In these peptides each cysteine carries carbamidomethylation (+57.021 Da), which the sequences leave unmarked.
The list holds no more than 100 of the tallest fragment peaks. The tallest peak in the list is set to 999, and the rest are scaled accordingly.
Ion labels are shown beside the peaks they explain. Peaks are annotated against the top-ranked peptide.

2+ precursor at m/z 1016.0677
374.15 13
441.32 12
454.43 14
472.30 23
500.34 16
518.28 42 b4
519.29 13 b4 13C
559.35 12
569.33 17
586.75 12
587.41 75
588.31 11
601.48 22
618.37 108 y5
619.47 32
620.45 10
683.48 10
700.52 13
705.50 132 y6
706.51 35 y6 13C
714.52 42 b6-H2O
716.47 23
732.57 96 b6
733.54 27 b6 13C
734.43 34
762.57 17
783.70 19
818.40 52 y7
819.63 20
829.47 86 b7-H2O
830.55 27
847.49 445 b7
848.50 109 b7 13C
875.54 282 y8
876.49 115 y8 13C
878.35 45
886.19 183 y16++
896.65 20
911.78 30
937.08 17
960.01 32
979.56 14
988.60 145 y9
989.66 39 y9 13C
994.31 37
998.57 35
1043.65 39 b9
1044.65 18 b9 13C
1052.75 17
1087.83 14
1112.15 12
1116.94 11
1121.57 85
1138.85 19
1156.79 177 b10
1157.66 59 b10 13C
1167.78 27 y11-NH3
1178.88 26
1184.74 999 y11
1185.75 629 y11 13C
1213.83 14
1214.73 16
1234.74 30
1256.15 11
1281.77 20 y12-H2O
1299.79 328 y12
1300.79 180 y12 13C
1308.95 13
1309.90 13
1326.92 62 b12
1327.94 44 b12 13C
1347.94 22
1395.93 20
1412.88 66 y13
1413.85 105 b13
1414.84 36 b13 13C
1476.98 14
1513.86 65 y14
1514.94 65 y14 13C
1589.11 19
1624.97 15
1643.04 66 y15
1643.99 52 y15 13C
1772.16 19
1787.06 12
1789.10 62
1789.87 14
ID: IFKETIDPVIGLSPFQAR - 99%
Molecular formula: C95H151N23O26
Calculated monoisotopic mass: 2030.1201 Da
Mass error: +0.4 ppm
Bond coverage: 11 of 17
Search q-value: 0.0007
Source protein: Succinate--CoA ligase [ADP-forming] subunit beta (sucC, A6QGE5)
Position in protein: 144-161

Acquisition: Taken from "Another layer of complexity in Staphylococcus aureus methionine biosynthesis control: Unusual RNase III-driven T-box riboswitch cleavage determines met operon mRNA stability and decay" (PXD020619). Sample species: Staphylococcus aureus subsp. aureus str. Newman. Digestion of the proteins employed trypsin. Fragment masses are of low resolution, good to about 0.5 m/z.